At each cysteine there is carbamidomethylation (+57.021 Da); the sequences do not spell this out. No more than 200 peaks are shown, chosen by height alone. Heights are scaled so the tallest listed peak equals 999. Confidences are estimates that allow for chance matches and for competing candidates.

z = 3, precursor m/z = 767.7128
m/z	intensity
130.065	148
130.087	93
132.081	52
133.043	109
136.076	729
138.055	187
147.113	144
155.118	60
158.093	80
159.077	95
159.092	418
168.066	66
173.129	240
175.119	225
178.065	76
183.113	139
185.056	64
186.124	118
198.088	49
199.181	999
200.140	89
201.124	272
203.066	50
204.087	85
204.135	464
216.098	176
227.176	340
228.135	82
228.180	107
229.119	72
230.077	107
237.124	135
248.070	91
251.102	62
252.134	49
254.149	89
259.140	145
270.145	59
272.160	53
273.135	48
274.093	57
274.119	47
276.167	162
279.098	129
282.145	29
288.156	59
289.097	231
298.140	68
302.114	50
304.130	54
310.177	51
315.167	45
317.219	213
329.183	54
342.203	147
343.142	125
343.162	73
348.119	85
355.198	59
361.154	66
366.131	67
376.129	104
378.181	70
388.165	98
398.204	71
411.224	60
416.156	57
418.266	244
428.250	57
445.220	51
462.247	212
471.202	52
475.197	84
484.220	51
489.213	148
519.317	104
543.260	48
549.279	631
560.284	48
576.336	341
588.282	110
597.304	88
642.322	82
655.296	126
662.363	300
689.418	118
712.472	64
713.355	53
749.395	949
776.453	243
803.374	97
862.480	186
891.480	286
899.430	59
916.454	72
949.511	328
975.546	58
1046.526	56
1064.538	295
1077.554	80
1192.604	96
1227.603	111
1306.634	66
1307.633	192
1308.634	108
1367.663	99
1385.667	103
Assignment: LSCQVTNLGTYDSLSISWTR
Estimated confidence: 0.99
Also possible: none in contention
Mass error: +2.6 ppm; Matched intensity: 56%; Protein: Ig mu chain C region (IGHM, A0A3Q2H908); Position in protein: 369-388; Order taken from the database: L1-S2, T6-N7, G9-T10
Interpreted peaks:
m/z 749.395: y6
m/z 136.076: imm Y
m/z 549.279: y4
m/z 159.092: imm W
m/z 949.511: y8
m/z 662.363: y5
m/z 1064.538: y9
m/z 201.124: b2
m/z 173.129: a2
m/z 289.097: CQ internal
m/z 175.119: y1
m/z 462.247: y3
m/z 862.480: y7
m/z 216.098: TN internal
m/z 276.167: y2
m/z 489.213: b4
m/z 259.140: y2-NH3
m/z 183.113: b2-H2O
m/z 279.098: YD internal
m/z 343.142: b3-H2O
m/z 1227.603: y10
m/z 588.282: b5
m/z 133.043: imm C(cam)
m/z 376.129: SCQ internal
m/z 1385.667: y12
m/z 1367.663: y12-H2O
m/z 388.165: CQV internal
m/z 803.374: b7
m/z 159.077: GT internal
m/z 248.070: SC internal
m/z 200.140: QV-CO internal
m/z 254.149: LGT-H2O internal
m/z 348.119: YDS-H2O internal
m/z 475.197: SCQV internal
m/z 228.135: QV internal
m/z 158.093: y1-NH3
m/z 916.454: b8
m/z 366.131: YDS internal
m/z 361.154: b3
m/z 185.056: DS-H2O internal
m/z 251.102: YD-CO internal
m/z 270.145: SLS-H2O internal
m/z 899.430: b8-NH3
m/z 288.156: SLS internal
m/z 428.250: VTNL internal
m/z 1046.526: y9-H2O
m/z 329.183: QVT internal
m/z 272.160: LGT internal
m/z 471.202: b4-H2O
m/z 445.220: y3-NH3
m/z 203.066: DS internal
m/z 198.088: TN-H2O internal
m/z 560.284: a5
m/z 274.119: SW internal
m/z 315.167: VTN internal
Probable co-eluting peptide: LLDNWDSLGTTLGK, 2+, precursor 766.90. Ions: y1 147.113, y2 204.135, b2 227.176, y3 317.219, b3 342.203, y4 418.266, y5 519.317, y6 576.336, b5 642.322, y7 689.418, y8 776.453, y9 891.480, y10 1077.554, y12 1306.634

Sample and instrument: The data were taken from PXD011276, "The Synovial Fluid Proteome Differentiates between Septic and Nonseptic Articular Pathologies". This sample is of Equus caballus origin. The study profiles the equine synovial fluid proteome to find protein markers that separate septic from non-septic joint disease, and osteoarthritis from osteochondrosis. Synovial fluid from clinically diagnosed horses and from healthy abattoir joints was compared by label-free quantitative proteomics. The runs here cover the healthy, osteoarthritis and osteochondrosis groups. Digest: trypsin. Instrument = Q Exactive.